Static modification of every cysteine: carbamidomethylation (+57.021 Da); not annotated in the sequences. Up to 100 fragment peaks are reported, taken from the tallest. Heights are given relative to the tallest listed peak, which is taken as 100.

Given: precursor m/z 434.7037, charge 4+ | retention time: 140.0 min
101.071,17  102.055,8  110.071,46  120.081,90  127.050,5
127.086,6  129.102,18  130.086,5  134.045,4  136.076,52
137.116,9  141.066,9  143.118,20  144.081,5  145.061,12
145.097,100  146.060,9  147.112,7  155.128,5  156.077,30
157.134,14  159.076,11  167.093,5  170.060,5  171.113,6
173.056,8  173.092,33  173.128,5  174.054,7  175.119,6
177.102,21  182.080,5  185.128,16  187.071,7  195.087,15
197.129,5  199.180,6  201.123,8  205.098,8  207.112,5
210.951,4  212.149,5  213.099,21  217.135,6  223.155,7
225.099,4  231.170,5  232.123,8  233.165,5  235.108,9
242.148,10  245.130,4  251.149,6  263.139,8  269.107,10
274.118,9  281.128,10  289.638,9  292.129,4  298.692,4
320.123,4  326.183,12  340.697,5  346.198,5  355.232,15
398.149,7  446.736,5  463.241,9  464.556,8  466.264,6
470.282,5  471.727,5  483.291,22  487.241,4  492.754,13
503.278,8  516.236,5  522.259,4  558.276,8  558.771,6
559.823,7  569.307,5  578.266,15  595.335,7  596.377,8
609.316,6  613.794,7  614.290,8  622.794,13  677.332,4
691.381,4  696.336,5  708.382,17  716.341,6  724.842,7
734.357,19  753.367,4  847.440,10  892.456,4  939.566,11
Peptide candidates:
1) TADGFEMHIGVN[Deamidated]HLGH (prob. 99%)
Mass error: +4.2 ppm | Backbone bonds with an ion: 14 of 15 | Protein: Retinol dehydrogenase 11 (RDH11, Q8TC12) | Organism: Homo sapiens | Stretches of unproven order: T1-A2
Ion assignments: 156.077 y1, 213.099 y2, 326.183 y3, 463.241 y4, 232.123 y4^2, 578.266 y5, 289.638 y5^2, 677.332 y6, 734.357 y7, 847.440 y8, 492.754 y9^2, 558.276 y10^2, 622.794 y11^2, 696.336 y12^2, 464.556 y12^3, 724.842 y13^2, 173.092 b2, 195.087 y2-H2O, 281.128 y5-NH3^2, 613.794 y11-H2O^2, 614.290 y11-NH3^2, 145.097 a2, 143.118 int(IG-CO), 145.061 int(DG-CO), 159.076 int(AD-CO), 171.113 int(IG), 173.056 int(DG), 177.102 int(GF-CO), 187.071 int(AD), 205.098 int(GF), 223.155 int(HI-CO), 251.149 int(HI), 269.107 int(MH), 320.123 int(DGF), 398.149 int(EMH), 102.055 imm(E), 110.071 imm(H), 120.081 imm(F)

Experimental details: The specimen is from Homo sapiens. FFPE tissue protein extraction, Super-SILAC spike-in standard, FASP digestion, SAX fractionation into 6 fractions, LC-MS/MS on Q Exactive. Ion dissociation was performed by HCD.